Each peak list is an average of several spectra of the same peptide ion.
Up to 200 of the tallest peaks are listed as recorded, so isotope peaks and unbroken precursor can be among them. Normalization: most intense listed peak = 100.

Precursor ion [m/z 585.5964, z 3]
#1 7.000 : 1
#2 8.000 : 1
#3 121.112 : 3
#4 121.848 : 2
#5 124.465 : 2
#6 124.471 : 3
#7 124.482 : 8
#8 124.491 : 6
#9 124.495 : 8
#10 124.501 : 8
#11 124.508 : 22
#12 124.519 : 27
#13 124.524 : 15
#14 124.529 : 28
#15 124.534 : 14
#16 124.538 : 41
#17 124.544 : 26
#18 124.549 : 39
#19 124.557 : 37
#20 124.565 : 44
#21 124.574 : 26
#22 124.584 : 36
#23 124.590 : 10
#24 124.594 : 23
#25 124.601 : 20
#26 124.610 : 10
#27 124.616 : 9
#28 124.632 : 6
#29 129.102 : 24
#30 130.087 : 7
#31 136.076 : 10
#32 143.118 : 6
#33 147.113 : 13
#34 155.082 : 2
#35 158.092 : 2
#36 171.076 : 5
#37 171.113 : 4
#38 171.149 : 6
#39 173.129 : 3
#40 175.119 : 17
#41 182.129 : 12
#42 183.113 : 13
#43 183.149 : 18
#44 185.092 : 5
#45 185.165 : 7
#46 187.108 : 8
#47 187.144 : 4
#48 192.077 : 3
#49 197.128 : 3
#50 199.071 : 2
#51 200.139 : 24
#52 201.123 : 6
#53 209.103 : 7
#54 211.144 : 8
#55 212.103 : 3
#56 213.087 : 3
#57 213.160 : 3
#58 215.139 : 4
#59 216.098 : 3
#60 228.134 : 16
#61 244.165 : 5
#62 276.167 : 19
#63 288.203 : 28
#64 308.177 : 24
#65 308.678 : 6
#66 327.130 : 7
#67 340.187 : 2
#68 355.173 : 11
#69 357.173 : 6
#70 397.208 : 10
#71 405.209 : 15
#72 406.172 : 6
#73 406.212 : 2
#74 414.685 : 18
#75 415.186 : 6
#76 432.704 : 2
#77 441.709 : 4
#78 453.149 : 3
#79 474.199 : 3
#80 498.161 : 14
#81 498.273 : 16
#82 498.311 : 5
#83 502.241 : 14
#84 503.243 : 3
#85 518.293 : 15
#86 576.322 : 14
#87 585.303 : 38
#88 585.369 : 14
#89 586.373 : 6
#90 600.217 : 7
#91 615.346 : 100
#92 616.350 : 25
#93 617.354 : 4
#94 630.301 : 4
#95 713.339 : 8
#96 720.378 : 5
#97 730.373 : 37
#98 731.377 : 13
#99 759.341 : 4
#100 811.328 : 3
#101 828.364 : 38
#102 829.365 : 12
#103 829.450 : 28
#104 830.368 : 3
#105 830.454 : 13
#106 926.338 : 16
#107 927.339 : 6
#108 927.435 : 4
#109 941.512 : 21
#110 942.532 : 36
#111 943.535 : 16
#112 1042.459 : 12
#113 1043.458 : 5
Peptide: S[Phospho]ERFPNDVDPIETR
Probability correct: 0.99
Intensity explained: 34%
Backbone bonds with an ion: 9 of 13
From protein: Pyruvate dehydrogenase E1 component (aceE, P0AFG8)
Protein positions: 2-15
Organism: Escherichia coli
Peaks accounted for: 158.092 (y1-17); 175.119 (y1); 199.071 (b2-98); 276.167 (y2); 308.177 (y5^2+); 308.678 (y5^2+ isotope); 327.130 (int(PND)); 340.187 (int(PIE)); 355.173 (b3-98); 357.173 (b6-98^2+); 405.209 (y3); 406.212 (y3 isotope); 414.685 (b7-98^2+); 415.186 (b7-98^2+ isotope); 453.149 (b3); 474.199 (int(FPND)); 502.241 (b4-98); 503.243 (b4-98 isotope); 518.293 (y4); 600.217 (b4); 615.346 (y5); 616.350 (y5 isotope); 617.354 (y5 2nd isotope); 713.339 (b6-98); 730.373 (y6); 731.377 (y6 isotope); 828.364 (b7-98); 829.365 (b7-98 isotope); 829.450 (y7); 830.368 (b7-98 2nd isotope); 830.454 (y7 isotope); 926.338 (b7); 927.339 (b7 isotope); 927.435 (b8-98); 1042.459 (b9-98); 1043.458 (b9-98 isotope)

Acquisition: The origin of the sample is Escherichia coli. Fragmentation technique: HCD.